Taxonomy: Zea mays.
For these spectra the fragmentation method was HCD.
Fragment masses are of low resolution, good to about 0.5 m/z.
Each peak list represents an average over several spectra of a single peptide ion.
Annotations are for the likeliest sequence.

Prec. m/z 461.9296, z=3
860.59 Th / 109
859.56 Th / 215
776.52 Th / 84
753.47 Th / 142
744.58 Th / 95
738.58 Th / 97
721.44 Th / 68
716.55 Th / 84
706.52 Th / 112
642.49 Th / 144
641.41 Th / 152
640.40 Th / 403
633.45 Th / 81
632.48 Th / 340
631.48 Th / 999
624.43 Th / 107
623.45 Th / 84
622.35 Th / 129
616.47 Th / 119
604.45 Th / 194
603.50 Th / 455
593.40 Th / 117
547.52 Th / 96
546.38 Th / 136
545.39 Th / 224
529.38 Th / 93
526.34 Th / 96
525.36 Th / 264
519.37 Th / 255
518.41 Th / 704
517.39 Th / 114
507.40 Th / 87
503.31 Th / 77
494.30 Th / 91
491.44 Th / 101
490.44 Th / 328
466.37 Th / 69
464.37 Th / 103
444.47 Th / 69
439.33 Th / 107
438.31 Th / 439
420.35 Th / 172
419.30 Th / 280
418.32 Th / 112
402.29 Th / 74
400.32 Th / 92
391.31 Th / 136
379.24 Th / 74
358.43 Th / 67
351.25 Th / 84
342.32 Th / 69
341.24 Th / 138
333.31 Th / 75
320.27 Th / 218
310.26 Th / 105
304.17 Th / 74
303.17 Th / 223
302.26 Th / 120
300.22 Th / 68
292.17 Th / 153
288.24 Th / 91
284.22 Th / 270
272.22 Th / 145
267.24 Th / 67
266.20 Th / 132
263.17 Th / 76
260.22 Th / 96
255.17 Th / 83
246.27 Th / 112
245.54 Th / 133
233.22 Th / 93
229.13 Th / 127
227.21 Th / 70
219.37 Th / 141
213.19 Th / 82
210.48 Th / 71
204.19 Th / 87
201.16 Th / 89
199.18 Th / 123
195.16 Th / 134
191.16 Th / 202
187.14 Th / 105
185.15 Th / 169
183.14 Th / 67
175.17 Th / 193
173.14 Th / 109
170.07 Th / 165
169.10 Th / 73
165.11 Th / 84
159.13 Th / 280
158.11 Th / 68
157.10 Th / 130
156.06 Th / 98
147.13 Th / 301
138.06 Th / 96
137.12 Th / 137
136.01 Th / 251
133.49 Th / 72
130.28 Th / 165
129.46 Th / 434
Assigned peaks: 147.13 [y1], 284.22 [y2], 341.24 [y3], 438.31 [y4], 525.36 [y5], 263.17 [y5^2], 640.40 [y6], 753.47 [y7], 320.27 [b2], 419.30 [b3], 518.41 [b4], 631.48 [b5], 744.58 [b6], 859.56 [b7], 266.20 [y2-H2O], 302.26 [b2-H2O], 303.17 [b2-NH3], 402.29 [b3-NH3], 391.31 [a3], 603.50 [a5], 439.33 [y4+i], 519.37 [b4+i], 526.34 [y5+i], 632.48 [b5+i], 641.41 [y6+i], 860.59 [b7+i]
Match: YRVVLLDSPGHK, probability 99%
PTMs: none | Elemental formula: C63H102N18O17 | Intensity explained: 43%